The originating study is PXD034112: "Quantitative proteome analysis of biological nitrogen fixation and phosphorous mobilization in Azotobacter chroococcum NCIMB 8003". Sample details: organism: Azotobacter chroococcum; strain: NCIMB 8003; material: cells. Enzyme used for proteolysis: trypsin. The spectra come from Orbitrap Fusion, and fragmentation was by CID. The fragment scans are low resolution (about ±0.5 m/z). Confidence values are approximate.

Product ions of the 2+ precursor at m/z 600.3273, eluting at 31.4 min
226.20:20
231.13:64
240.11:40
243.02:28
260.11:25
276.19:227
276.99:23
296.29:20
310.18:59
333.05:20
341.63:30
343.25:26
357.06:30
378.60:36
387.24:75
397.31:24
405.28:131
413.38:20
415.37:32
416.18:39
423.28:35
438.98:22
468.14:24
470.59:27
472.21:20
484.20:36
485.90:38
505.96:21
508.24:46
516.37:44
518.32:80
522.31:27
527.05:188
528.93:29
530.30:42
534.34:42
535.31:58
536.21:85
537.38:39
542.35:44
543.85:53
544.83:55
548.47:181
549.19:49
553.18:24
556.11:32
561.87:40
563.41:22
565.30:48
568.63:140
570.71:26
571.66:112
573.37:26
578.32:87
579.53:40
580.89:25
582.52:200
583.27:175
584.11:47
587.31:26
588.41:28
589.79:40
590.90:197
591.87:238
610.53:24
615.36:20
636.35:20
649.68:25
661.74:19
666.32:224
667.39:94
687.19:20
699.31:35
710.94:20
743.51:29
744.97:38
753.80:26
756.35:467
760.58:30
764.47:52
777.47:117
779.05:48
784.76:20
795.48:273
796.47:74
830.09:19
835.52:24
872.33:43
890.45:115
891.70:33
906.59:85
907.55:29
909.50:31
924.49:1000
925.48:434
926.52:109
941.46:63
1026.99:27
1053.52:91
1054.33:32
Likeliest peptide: FKEEGSVIYK - 99%
Modified residues: none
Elemental formula: C56H86N12O17
Backbone bonds with an ion: 8 of 9
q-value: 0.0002
Neutral mass: 1198.640 Da
Fragment matches: 276.19: b2; 310.18: y2; 387.24: b3-H2O; 405.28: b3; 423.28: y3; 522.31: y4; 527.05: y9²⁺; 534.34: b4; 573.37: b5-H2O; 666.32: y6; 667.39: y6 isotope; 777.47: b7 or y7-H2O; 795.48: y7; 796.47: y7 isotope; 890.45: b8; 924.49: y8; 925.48: y8 isotope; 1053.52: b9; 1054.33: b9 isotope